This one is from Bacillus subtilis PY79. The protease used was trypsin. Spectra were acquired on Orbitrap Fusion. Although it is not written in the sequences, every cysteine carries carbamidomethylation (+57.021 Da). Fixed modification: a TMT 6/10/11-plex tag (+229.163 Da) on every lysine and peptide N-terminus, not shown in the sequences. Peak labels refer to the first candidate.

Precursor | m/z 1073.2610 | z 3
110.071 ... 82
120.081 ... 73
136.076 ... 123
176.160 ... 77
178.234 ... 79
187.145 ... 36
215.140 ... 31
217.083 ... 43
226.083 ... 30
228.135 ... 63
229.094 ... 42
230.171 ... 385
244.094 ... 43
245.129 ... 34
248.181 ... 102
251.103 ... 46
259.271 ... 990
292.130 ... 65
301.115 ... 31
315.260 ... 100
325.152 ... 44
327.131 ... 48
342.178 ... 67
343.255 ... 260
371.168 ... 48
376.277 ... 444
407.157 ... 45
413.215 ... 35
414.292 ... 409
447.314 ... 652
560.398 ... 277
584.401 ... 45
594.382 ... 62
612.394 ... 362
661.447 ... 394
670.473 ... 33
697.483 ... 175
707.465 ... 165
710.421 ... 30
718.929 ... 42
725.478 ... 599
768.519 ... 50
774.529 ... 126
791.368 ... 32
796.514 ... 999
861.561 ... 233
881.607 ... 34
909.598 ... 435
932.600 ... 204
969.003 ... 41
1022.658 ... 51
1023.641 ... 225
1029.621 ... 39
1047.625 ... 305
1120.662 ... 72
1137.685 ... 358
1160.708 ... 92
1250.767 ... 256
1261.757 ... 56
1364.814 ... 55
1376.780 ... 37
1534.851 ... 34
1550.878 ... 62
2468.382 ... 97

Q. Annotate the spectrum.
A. 796.51 b6, 447.31 y2, 725.48 b5, 376.28 y1, 909.60 b7, 414.29 b2, 661.45 y4, 230.17 intact tag, 612.39 b4, 1137.69 b9, 1047.63 y8, 560.40 y3, 343.26 b1, 1250.77 b10, 861.56 y6, 1023.64 b8, 932.60 y7, 697.48 a5, 707.47 b5-H2O, 774.53 y5, 136.08 immonium Y, 315.26 a1, 1160.71 y9, 1120.66 b9-NH3, 342.18 int(LNN), 292.13 int(YQ), 228.14 int(LN), 594.38 b4-H2O, 1550.88 b13, 1261.76 y10, 1364.81 b11, 768.52 a6, 584.40 a4, 407.16 int(DYQ), 244.09 int(QD), 217.08 int(DT), 229.09 int(NN), 1029.62 y8-H2O, 1376.78 y11, 187.15 int(TI-CO), 413.22 int(ALNN), 881.61 a7, 301.12 int(NAD), 215.14 int(TI)

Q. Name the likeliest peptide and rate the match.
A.
#1 IAPTIALNNLNADYQDTIDASLTIAK (99%)

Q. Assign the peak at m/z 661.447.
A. The ion observed at m/z 661.447 is y4. It represents the last 4 residues (TIAK), charge 1+.

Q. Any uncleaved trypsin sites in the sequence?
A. Zero.

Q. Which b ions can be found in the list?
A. b1, b2, b4, b5, b6, b7, b8, b9, b10, b11 and b13.